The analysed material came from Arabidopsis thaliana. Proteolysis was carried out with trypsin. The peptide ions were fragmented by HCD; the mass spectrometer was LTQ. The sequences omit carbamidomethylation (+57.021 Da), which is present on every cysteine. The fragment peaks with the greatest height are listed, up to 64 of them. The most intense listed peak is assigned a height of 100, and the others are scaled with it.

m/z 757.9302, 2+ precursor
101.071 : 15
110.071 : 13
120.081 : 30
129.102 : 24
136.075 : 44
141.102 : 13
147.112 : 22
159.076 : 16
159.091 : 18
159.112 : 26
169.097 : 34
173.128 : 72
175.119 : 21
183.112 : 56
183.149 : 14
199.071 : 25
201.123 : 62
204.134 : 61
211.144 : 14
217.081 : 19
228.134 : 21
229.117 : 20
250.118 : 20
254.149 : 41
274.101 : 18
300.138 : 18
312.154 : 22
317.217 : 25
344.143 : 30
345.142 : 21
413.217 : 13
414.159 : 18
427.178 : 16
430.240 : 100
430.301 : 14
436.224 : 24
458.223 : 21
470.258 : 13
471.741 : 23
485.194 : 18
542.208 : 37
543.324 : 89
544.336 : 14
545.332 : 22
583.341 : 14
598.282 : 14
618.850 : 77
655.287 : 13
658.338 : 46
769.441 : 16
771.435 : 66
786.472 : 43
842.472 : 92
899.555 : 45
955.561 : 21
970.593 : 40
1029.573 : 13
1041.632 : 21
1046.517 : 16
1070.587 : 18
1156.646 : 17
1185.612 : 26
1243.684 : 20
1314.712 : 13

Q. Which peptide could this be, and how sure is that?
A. LSASDAAIQLDLIGK
ID confidence: 90%

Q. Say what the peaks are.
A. 147.112 (y1), 204.134 (y2), 317.217 (y3), 430.301 (y4), 545.332 (y5), 786.472 (y7), 899.555 (y8), 970.593 (y9), 1041.632 (y10), 1156.646 (y11), 1243.684 (y12), 1314.712 (y13), 201.123 (b2), 129.102 (y1-H2O), 769.441 (y7-NH3), 183.112 (b2-H2O), 254.149 (b3-H2O), 598.282 (b7-H2O), 173.128 (a2), 274.101 (internal ASD), 345.142 (internal ASDA), 470.258 (internal IQLD), 101.071 (imm. Q)

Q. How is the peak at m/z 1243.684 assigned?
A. Ion y12 is the peak at m/z 1243.684: the last 12 residues (SDAAIQLDLIGK), charge 1+.

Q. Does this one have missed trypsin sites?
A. There are none.

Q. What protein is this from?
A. Pentatricopeptide repeat-containing protein At1g02150 (At1g02150, Q8LPS6), residues 134 to 148 (other genes whose proteins hold it: 2).

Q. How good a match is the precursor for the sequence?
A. Calc. m/z 757.9249, error +7.0 ppm.